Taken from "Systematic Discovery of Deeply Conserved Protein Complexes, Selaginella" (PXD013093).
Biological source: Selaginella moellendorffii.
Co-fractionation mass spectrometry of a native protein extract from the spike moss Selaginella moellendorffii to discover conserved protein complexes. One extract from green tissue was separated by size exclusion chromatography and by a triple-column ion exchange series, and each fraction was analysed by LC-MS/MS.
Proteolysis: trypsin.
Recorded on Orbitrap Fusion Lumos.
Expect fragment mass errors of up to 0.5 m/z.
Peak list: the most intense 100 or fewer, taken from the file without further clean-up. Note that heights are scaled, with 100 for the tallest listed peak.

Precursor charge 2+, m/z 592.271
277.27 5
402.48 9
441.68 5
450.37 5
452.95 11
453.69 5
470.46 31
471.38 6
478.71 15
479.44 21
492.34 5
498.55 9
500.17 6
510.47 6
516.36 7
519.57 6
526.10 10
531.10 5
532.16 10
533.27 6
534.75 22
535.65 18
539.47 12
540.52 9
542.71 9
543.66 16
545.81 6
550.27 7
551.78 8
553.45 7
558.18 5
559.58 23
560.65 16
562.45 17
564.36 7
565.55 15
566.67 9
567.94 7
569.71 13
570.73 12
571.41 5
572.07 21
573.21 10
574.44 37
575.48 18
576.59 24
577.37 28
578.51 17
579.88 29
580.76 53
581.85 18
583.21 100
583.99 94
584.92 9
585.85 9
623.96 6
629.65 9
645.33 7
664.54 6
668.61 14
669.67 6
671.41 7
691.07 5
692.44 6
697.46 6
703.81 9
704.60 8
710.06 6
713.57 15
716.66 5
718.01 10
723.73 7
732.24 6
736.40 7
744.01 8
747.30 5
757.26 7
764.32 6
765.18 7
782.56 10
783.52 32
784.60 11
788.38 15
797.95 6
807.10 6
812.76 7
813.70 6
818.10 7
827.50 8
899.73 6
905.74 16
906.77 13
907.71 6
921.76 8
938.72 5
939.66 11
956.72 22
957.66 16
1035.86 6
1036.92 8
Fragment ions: 470.46 (y_9(2+)), 516.36 (b_5), 534.75 (y_10(2+)), 539.47 (y_5), 583.21 (prec-H2O(2+)), 645.33 (b_6), 764.32 (b_7-H2O), 783.52 (y_7), 784.60 (y_7 isotope), 939.66 (y_9)
Peptide candidates:
#1 N[Deamidated]EGVDEHGVAR: 0.99
Modified residues: deamidation on N1
Formula: C47H74N16O20
Monoisotopic mass: 1182.5265 Da
Explained intensity: 18%
Bonds covered: 5 of 10
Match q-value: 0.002
Residues the ladder does not order: G3-V4, H7-R11